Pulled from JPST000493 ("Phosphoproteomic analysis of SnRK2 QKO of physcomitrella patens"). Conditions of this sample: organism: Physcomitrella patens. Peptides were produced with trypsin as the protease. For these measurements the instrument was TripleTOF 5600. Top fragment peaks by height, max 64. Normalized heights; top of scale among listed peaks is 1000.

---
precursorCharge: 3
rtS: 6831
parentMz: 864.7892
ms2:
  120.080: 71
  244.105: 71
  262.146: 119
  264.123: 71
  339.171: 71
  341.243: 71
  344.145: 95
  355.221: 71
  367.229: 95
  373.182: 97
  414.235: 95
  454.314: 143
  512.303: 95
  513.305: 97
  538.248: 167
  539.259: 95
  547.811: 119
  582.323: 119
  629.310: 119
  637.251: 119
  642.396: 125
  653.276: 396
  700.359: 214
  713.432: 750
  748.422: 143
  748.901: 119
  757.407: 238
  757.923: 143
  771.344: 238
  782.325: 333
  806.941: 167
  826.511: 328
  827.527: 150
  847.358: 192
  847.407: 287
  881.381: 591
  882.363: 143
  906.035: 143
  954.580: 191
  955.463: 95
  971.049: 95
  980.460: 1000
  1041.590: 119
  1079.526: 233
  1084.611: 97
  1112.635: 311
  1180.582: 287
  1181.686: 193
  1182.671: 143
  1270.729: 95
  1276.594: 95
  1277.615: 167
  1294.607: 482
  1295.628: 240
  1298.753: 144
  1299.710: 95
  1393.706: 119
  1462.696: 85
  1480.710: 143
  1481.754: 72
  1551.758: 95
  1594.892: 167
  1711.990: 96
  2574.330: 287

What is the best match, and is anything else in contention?
RLAISTALQSASVNTVVVEDFEDK
P(correct): 99%

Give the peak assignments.
980.460: y8+
713.432: b7+
881.381: y7+
1294.607: y11+
653.276: y5+
782.325: y6+
826.511: b8+
1112.635: b11+
1180.582: y10+
757.407: b15++
1079.526: y9+
1181.686: b12-H2O+
954.580: b9+
538.248: y4+
806.941: b16++
1594.892: b16-H2O+
1298.753: b13+
454.314: b4+
748.422: b15-H2O++
906.035: b18++
1182.671: b12-NH3+
1480.710: y13+
642.396: b6+
547.811: b11-H2O++
748.901: b15-NH3++
1041.590: b10+
1393.706: y12+
1711.990: b17+
414.235: int. TALQ
512.303: b10-H2O++
1276.594: y11-H2O+
344.145: int. VED
1551.758: y14+
1462.696: y13-H2O+
120.080: immonium F